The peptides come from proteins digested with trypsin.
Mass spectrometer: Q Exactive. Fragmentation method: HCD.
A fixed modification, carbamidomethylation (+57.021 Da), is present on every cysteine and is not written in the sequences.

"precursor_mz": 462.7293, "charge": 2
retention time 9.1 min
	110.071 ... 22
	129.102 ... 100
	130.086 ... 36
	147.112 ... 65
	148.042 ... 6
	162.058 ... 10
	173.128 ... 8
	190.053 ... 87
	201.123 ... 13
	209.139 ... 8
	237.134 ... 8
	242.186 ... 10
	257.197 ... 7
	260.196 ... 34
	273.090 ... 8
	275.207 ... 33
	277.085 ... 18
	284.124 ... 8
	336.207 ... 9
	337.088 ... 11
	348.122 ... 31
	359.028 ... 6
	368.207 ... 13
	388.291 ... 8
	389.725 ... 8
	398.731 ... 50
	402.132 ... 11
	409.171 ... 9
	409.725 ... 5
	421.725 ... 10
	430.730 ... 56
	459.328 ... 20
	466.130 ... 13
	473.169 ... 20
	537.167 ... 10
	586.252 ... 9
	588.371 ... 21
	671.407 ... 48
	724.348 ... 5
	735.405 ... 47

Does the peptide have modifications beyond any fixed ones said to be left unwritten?
Yes, it carries acetylation on the N-terminus, oxidation on M1 and oxidation on M2.

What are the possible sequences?
[Acetyl]-M[Oxidation]M[Oxidation]EAIKK
Probability: 99%
Other possibilities: nothing close

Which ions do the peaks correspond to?
y1 (147.112) | y2 (275.207) | y3 (388.291) | y4 (459.328) | y5 (588.371) | y6 (735.405) | y6++ (368.207) | b1 (190.053) | b2 (337.088) | b3 (466.130) | b4 (537.167) | y1-H2O (129.102) | y1-NH3 (130.086) | y2-H2O (257.197) | y6-CH4SO (671.407) | y6-CH4SO++ (336.207) | b2-CH4SO (273.090) | b3-CH4SO (402.132) | b4-CH4SO (473.169) | b5-CH4SO (586.252) | a1 (162.058) | precursor-CH4SO++ (430.730) | internal IK (242.186) | internal M[Oxidation]E (277.085) | internal M[Oxidation]EA (348.122)

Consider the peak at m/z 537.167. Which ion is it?
m/z 537.167 is due to b4, that is, the first 4 residues (MMEA), charge 1+.

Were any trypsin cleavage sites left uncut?
The enzyme failed to cut after K6, giving a count of 1.

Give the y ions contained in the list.
y1, y2, y3, y4, y5 and y6.

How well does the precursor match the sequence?
Against the calculated m/z of 462.7301, the error is -1.7 ppm.